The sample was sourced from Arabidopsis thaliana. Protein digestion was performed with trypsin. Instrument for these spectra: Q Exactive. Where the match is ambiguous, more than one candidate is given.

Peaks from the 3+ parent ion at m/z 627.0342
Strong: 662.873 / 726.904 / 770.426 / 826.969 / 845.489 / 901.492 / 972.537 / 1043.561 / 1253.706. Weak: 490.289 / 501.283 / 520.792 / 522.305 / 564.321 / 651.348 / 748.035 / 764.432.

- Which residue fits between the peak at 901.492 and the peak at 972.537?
  The two peaks differ by 71.045; this matches alanine (A), residue mass 71.037.

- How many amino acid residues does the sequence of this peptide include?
  18 amino acid residues.

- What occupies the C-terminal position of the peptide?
  Arginine, symbol R.

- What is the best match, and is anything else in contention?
  1. LILSGAAPLAAHIESFLR [secure, 99%]

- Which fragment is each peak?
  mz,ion
522.305,y4
651.348,y5
662.873,y12++
726.904,y14++
764.432,y6
770.426,y15++
826.969,y16++
901.492,y7
972.537,y8
1043.561,y9
1253.706,y11

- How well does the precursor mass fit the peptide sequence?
  The mass error is +4.3 ppm, as the calculated m/z is 627.0315.